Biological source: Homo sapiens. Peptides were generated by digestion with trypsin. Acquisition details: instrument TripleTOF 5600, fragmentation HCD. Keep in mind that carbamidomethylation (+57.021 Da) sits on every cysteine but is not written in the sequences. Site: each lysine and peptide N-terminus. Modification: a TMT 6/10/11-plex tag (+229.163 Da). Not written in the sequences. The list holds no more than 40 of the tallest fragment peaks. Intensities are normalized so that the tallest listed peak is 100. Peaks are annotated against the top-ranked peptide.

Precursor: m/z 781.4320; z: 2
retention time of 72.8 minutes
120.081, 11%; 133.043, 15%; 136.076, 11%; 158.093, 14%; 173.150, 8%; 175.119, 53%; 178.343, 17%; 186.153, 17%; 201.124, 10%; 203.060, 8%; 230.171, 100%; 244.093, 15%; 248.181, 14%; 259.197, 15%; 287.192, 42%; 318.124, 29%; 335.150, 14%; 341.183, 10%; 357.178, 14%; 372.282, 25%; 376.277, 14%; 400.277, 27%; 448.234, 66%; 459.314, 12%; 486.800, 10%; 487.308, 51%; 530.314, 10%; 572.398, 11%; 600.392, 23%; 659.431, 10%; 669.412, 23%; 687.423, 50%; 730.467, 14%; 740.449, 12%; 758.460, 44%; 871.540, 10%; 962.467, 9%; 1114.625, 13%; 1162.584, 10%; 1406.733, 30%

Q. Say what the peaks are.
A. 133.043: immonium C(cam), 158.093: y1-NH3, 175.119: y1, 201.124: LS internal, 230.171: tag ion, 244.093: QD internal, 259.197: a1, 287.192: b1, 318.124: y2-NH3, 335.150: y2, 357.178: LQD internal, 372.282: a2, 400.277: b2, 448.234: y3, 459.314: a3, 487.308: b3, 572.398: a4, 600.392: b4, 659.431: a5, 669.412: b5-H2O, 687.423: b5, 730.467: a6, 740.449: b6-H2O, 758.460: b6, 871.540: b7, 962.467: y8, 1114.625: b9, 1162.584: y10

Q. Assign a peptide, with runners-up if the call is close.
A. GLSLSALQDLCR, 99%

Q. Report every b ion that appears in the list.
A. b1, b2, b3, b4, b5, b6, b7 and b9.

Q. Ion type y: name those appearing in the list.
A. y1, y2, y3, y8 and y10.